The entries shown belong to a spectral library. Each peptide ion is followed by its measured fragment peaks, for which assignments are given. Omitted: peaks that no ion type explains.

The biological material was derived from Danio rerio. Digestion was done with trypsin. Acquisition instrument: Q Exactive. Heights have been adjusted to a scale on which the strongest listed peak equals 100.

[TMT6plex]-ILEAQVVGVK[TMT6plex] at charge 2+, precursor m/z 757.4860
230.17 100 cleaved tag
315.26 15 a1
343.26 21 b1
376.28 22 y1
456.34 16 b2
585.38 18 b3
784.48 38 b5
Confidence: high